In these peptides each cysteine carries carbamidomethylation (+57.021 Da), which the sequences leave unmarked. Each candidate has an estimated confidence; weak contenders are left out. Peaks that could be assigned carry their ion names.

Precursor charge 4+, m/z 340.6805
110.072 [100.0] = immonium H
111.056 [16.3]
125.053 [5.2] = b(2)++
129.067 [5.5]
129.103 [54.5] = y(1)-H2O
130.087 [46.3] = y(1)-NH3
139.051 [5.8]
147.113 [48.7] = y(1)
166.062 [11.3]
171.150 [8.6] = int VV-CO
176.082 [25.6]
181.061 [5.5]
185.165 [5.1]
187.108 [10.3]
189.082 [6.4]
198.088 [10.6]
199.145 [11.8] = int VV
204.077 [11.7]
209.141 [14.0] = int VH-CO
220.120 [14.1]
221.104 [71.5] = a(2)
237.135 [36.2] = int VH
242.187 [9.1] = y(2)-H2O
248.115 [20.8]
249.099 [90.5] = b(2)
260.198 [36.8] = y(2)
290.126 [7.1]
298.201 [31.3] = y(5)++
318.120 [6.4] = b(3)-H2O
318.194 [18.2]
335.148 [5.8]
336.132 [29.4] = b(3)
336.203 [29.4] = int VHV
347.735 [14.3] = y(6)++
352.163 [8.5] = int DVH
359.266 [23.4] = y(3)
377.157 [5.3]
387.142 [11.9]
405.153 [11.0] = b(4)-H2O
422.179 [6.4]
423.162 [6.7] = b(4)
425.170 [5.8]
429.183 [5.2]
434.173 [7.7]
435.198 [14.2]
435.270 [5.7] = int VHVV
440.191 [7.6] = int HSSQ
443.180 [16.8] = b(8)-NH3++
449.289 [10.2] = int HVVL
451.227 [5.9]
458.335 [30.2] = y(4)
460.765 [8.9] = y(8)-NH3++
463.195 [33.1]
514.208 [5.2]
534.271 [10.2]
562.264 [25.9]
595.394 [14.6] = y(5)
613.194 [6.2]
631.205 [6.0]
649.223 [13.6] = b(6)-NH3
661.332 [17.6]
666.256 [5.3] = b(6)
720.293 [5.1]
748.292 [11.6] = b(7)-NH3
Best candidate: (pyro)-QHSSQDVHVVLK
ID confidence: 0.99
Mods: cyclisation to pyroglutamate on the N-terminus; Chemical formula: C59H94N18O19; Monoisotopic mass: 1358.6943 Da; Backbone bonds with an ion: 9 of 11; Source protein: NSFL1 cofactor p47 (NSFL1C, Q9UNZ2); Residues the ladder does not order: Q1-H2, Q5-D6

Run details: In terms of species, the sample is from Homo sapiens. Enzymatic digestion was performed using trypsin. Spectra were acquired by HCD fragmentation.